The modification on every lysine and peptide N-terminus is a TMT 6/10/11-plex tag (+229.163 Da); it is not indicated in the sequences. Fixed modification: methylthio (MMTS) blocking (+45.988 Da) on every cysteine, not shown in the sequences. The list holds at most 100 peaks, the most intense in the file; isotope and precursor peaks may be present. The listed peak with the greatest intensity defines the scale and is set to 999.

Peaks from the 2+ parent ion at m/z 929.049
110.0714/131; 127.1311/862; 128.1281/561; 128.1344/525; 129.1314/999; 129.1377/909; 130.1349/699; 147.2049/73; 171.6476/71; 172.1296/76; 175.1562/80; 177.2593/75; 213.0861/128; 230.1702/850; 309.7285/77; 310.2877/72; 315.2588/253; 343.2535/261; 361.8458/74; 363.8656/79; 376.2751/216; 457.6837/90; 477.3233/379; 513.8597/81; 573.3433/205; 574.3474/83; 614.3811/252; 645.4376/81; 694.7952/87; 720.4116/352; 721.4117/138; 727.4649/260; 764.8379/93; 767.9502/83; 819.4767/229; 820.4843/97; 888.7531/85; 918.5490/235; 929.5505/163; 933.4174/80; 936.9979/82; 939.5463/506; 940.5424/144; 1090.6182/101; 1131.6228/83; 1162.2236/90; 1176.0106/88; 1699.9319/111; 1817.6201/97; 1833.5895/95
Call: ITEFVVPDLHTK, probability 99%
Modified residues: only the fixed ones
Explained intensity: 80%
Backbone bonds with an ion: 9 of 11
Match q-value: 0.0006
Observed mass: 1856.083 Da
Residues whose order the peaks leave open: T2-E3, P7-D8
Peak assignments:
110.0714 imm H
127.1311 tag reporter
128.1281 tag reporter
128.1344 tag reporter
129.1314 tag reporter
129.1377 tag reporter
130.1349 tag reporter
213.0861 int PD
230.1702 whole tag
315.2588 a1
343.2535 b1
376.2751 y1
477.3233 y2
573.3433 b3
574.3474 b3 13C
614.3811 y3
720.4116 b4
721.4117 b4 13C
727.4649 y4
819.4767 b5
820.4843 b5 13C
918.5490 b6
939.5463 y6
940.5424 y6 13C

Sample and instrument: Organism(s): Oryctolagus cuniculus. Conditions of this sample: strain: New Zealand White; material: left ventricular myocardium; tmt channels: daunorubicin-treated and saline control, 3 animals each. Protease: trypsin. Mass spectrometer: Q Exactive. Fragmentation method: HCD.